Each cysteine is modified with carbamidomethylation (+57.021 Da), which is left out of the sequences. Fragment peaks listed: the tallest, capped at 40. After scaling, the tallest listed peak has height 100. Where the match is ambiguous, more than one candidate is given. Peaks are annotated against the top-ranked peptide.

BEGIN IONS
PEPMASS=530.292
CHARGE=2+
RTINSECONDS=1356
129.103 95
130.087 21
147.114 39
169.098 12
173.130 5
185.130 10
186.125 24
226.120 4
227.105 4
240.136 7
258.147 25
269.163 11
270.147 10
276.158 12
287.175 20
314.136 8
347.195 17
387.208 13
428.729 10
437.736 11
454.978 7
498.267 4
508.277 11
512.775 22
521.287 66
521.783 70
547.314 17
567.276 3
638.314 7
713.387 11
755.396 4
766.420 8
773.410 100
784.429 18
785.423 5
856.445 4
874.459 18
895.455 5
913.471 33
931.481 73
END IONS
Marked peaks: 147.114 -> y1, 276.158 -> y2, 347.195 -> y3, 547.314 -> y5, 773.410 -> y7, 387.208 -> y7^2, 874.459 -> y8, 437.736 -> y8^2, 931.481 -> y9, 186.125 -> b2, 287.175 -> b3, 713.387 -> b7, 784.429 -> b8, 913.471 -> b9, 129.103 -> y1-H2O, 130.087 -> y1-NH3, 258.147 -> y2-H2O, 755.396 -> y7-H2O, 856.445 -> y8-H2O, 428.729 -> y8-H2O^2, 169.098 -> b2-NH3, 269.163 -> b3-H2O, 270.147 -> b3-NH3, 766.420 -> b8-H2O, 895.455 -> b9-H2O, 521.287 -> precursor-H2O^2, 521.783 -> precursor-NH3^2, 185.130 -> internal LA, 227.105 -> internal PE, 314.136 -> internal PES
Best match: KGTPESLAEK (99%)
Mods: none; Explained intensity: 91%; Observed mass: 1058.569 Da

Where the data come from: Sample from Homo sapiens. Ions fragmented via HCD.